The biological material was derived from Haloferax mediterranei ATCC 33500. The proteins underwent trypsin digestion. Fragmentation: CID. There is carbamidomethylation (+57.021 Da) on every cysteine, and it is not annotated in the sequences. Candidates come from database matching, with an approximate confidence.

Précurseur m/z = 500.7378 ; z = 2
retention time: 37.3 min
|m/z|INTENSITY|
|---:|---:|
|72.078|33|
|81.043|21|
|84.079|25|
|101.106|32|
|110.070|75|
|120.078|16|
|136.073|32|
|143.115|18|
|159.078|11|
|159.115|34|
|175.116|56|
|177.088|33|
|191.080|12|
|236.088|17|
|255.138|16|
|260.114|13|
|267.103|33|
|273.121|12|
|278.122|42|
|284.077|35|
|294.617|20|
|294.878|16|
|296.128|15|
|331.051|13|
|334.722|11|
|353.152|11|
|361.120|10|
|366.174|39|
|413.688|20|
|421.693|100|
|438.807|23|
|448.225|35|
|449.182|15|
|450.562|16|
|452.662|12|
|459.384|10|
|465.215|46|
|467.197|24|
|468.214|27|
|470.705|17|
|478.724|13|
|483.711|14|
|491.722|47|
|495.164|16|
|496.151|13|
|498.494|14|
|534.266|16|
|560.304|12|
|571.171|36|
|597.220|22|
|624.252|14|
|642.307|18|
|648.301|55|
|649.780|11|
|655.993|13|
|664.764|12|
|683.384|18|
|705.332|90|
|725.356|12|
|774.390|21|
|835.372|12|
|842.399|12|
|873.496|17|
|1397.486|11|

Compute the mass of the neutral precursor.
999.461 Da, i.e. (m/z − 1.00728) × 2.

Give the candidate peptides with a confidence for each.
ASHGNPFDR [99%]

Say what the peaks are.
y1 175.116 | y4 534.266 | y5 648.301 | y6 705.332 | y7 842.399 | y7++ 421.693 | y8++ 465.215 | b2 159.078 | b4 353.152 | b5 467.197 | y2-NH3 273.121 | b3-H2O 278.122 | b5-H2O 449.182 | prec-H2O++ 491.722 | immonium H 110.070 | immonium F 120.078

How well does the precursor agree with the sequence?
Against the calculated m/z of 500.7334, the error is +8.8 ppm.